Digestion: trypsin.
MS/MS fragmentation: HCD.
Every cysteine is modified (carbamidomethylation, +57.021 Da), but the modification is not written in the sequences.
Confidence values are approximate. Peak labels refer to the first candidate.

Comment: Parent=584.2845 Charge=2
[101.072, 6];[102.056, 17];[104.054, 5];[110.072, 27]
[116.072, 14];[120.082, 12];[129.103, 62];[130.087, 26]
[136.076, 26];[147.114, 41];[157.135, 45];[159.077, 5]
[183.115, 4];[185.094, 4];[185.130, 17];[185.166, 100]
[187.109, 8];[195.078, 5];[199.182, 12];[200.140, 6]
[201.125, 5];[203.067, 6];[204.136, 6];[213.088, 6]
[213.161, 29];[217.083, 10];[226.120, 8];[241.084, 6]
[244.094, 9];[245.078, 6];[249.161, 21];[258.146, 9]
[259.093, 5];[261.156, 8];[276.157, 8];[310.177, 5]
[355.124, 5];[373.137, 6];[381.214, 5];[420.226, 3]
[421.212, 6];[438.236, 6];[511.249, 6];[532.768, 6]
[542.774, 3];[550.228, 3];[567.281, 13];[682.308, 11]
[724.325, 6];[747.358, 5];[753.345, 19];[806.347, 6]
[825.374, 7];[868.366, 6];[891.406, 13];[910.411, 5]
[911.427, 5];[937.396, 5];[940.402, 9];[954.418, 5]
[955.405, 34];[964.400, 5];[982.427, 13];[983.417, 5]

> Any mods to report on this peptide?
Yes, deamidation on N6.

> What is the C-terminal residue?
Lysine [K].

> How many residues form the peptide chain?
Residues: 10.

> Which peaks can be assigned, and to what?
- 185.166: a(2)
- 129.103: y(1)-H2O
- 147.114: y(1)
- 955.405: y(8)
- 213.161: b(2)
- 136.076: Y immonium
- 130.087: y(1)-NH3
- 753.345: y(6)
- 102.056: E immonium
- 567.281: y(4)
- 682.308: y(5)
- 217.083: int(N(deam)E-CO)
- 187.109: int(VS)
- 373.137: int(N(deam)EQ)
- 421.212: y(3)-NH3
- 245.078: int(N(deam)E)
- 203.067: int(SD)
- 438.236: y(3)
- 868.366: y(7)
- 101.072: Q immonium
- 310.177: y(2)
- 355.124: int(N(deam)EQ-H2O)
- 937.396: y(8)-H2O
- 420.226: y(3)-H2O

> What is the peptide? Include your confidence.
  LVSDAN(deam)EQYK [0.99]

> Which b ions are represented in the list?
b2.